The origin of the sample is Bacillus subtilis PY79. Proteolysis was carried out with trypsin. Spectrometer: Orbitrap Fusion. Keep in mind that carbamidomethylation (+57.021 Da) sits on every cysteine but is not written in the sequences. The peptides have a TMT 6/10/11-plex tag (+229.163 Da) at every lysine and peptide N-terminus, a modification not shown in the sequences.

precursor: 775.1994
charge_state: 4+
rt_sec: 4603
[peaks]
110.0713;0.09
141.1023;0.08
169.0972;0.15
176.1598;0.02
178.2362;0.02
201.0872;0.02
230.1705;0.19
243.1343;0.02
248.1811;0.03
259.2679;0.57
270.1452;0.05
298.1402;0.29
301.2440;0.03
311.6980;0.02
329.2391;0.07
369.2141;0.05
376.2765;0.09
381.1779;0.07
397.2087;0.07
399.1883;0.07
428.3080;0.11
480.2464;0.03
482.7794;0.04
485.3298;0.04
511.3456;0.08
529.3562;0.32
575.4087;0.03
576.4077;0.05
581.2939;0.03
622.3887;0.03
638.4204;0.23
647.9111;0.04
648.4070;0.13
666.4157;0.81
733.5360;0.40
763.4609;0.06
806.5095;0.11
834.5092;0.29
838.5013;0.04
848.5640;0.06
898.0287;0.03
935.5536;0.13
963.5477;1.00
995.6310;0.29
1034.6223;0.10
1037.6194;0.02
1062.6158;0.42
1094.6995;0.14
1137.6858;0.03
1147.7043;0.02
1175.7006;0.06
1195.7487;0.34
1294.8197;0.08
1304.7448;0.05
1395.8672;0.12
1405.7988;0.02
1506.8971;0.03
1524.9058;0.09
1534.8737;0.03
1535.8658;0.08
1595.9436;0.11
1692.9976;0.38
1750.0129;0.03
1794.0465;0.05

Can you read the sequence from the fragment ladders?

The uncharged mass of the precursor at m/z 775.1994 (4+) is 3096.768 Da.

Stepping through the y ions from the C-terminus, beginning from water plus a proton (19.018):
y1 376.2765: +357.2587 = K(+229.16)
y2 733.5360: +357.2595 = K(+229.16)
y3 848.5640: +115.0280 = D
y4 995.6310: +147.0670 = F
y5 1094.6995: +99.0685 = V
y6 1195.7487: +101.0492 = T
y7 1294.8197: +99.0710 = V
y8 1395.8672: +101.0475 = T
y9 1524.9058: +129.0386 = E
y10 1595.9436: +71.0378 = A
y11 1692.9976: +97.0540 = P
y12 1794.0465: +101.0489 = T
Final y -> MH+: 1303.73 = a gap, left open

b ladder, read from the N-terminal end, beginning with a proton (1.007):
b1 329.2391: +328.2318 = V with the terminal +229.16
b2 428.3080: +99.0689 = V
b3 529.3562: +101.0482 = T
b4 666.4157: +137.0595 = H
b5 763.4609: +97.0452 = P
b6 834.5092: +71.0483 = A
b7 963.5477: +129.0385 = E
b8 1062.6158: +99.0681 = V
b9 1175.7006: +113.0848 = L/I
b10 1304.7448: +129.0442 = E
b11 1405.7988: +101.0540 = T

This spectrum was matched to VVTHPAEVLETPAETVTVFDKK, which has a computed mass of 3096.768 Da. The masses do not tell L from I, so that choice is not read from the ladders.

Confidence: 99%
Fragment matches: b7 = 963.5477 | b4 = 666.4157 | b8 = 1062.6158 | y2 = 733.5360 | y11 = 1692.9976 | y6 = 1195.7487 | b3 = 529.3562 | PAE internal = 298.1402 | b6 = 834.5092 | y4 = 995.6310 | a4 = 638.4204 | whole tag = 230.1705 | PA internal = 169.0972 | y5 = 1094.6995 | b4-H2O = 648.4070 | a7 = 935.5536 | y8 = 1395.8672 | b2 = 428.3080 | y10 = 1595.9436 | a6 = 806.5095 | a8 = 1034.6223 | y9 = 1524.9058 | H immonium = 110.0713 | y1 = 376.2765 | b3-H2O = 511.3456 | PA-CO internal = 141.1023 | y7 = 1294.8197 | b1 = 329.2391 | PAEV internal = 397.2087 | ETPA internal = 399.1883 | y3 = 848.5640 | b9 = 1175.7006 | b5 = 763.4609 | b10 = 1304.7448 | y12 = 1794.0465 | TPA internal = 270.1452 | y7^2 = 647.9111 | a1 = 301.2440 | y9-H2O = 1506.8971 | a9 = 1147.7043 | b11 = 1405.7988 | AE internal = 201.0872 | LE internal = 243.1343